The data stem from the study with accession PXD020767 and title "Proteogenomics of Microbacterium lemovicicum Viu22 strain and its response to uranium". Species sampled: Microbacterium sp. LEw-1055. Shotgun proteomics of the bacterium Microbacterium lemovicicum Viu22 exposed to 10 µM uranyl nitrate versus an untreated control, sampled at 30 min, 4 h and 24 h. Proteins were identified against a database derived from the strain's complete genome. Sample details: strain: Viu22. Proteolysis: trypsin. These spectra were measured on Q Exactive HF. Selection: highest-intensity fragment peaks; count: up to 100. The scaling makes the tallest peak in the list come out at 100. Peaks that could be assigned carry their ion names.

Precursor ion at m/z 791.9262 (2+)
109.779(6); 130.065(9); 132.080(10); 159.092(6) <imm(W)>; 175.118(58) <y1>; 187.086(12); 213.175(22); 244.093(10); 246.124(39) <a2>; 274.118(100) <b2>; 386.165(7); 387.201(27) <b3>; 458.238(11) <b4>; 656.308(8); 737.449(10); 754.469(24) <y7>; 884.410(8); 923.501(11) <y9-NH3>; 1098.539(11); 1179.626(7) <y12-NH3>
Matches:
* SWLAANADAAPALRR: strong, 90%
Modified residues: none
Chemical formula: C69H111N23O20
Precursor mass error: +0.2 ppm
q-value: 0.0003
Neutral mass: 1581.838 Da
Order not shown by the fragments: S1-W2, A5-D8, A9-R14